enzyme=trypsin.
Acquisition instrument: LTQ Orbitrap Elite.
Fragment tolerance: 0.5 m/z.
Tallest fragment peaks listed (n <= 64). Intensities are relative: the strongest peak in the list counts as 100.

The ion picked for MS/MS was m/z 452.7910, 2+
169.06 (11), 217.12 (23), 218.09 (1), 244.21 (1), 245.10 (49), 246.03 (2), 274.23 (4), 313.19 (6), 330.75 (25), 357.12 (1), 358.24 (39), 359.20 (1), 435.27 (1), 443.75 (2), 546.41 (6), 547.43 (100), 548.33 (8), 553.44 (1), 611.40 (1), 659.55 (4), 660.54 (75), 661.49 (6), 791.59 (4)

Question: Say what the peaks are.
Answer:
a2: 217.12
b2: 245.10
y5²⁺: 274.23
y6²⁺: 330.75
b3: 358.24
b3+i: 359.20
parent-H2O²⁺: 443.75
y5: 547.43
y5+i: 548.33
b6: 611.40
y6: 660.54
y6+i: 661.49
y7: 791.59

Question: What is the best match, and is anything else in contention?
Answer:
1. IMLPGVLR(+6.02) (confidence 0.99)